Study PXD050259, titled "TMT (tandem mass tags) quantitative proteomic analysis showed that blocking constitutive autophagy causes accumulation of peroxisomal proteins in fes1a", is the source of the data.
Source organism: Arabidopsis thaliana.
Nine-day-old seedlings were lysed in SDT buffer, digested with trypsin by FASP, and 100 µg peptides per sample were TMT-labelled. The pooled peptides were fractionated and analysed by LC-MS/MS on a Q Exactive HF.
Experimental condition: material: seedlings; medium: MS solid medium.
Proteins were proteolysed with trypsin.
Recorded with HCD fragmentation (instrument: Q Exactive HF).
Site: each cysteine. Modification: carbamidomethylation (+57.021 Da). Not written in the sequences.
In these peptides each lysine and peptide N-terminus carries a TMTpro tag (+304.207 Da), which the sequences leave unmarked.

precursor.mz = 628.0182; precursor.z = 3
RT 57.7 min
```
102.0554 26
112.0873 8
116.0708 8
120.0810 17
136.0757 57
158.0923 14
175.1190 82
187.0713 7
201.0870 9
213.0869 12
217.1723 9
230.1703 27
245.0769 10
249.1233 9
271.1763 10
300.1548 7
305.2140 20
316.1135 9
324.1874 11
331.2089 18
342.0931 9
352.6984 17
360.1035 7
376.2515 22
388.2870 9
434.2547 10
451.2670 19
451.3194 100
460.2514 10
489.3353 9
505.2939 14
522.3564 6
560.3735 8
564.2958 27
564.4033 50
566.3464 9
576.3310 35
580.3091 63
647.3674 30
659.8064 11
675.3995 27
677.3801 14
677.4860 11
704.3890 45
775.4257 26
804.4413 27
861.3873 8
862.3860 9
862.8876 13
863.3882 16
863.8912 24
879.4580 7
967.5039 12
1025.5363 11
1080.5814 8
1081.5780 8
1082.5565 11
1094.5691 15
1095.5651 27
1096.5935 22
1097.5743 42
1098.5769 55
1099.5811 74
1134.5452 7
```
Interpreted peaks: 102.0554 E immonium, 300.1548 DAL internal, 305.2140 intact tag, 316.1135 AED internal, 342.0931 EDD-H2O internal, 360.1035 EDD internal, 434.2547 b1, 451.3194 y1, 505.2939 b2, 564.4033 y2, 576.3310 b3, 647.3674 b4, 677.4860 y3, 704.3890 b5, 775.4257 b6
ID: EAAAGAEDDALLK (confidence 99%)
Molecular formula: C69[13C]14H138N16[15N]4O28
Calculated monoisotopic mass: 1881.0341 Da
Error: -0.7 ppm
Intensity explained: 29%
Backbone bonds with an ion: 9 of 12
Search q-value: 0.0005
Neutral mass: 1881.033 Da
Order not fixed by the main ion series: E7-A10